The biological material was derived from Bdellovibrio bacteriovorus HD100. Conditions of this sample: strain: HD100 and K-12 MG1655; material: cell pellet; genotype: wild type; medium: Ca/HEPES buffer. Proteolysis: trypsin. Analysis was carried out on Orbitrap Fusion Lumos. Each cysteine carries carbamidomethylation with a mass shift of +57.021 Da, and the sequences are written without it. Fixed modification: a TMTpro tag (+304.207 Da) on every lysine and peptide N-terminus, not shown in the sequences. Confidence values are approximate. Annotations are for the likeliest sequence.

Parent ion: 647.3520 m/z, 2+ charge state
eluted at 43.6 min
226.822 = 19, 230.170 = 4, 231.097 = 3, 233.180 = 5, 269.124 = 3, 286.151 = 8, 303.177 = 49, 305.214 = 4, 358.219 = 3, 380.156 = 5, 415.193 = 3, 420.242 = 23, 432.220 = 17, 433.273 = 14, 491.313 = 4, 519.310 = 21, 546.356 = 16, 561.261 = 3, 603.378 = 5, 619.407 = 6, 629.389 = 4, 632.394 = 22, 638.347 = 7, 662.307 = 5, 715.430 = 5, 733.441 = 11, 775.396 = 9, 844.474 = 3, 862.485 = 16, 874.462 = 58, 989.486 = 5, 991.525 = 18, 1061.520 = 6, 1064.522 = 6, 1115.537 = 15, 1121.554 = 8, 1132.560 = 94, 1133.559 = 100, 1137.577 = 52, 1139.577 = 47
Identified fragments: 303.18 y(2) +QR, 432.22 y(3) +E, 561.26 y(4) +E, 662.31 y(5) +T, 775.40 y(6) +L, 874.46 y(7) +V, 420.24 b(1) +D, 519.31 b(2) +V, 632.39 b(3) +L, 733.44 b(4) +T, 862.49 b(5) +E, 991.53 b(6) +E, 286.15 y(2)-NH3, 415.19 y(3)-NH3, 715.43 b(4)-H2O, 844.47 b(5)-H2O, 491.31 a(2), 638.35 p-H2O++, 231.10 internal-TE, 305.21 cleaved tag
Best match: DVLTEEQR
Reliability: firm
Elemental formula: C48[13C]7H93N13[15N]2O20
Theoretical neutral mass: 1292.6897 Da
Precursor mass error: -0.2 ppm
Backbone bonds with an ion: 6 of 7
Species: Bdellovibrio bacteriovorus
Order not shown by the fragments: Q7-R8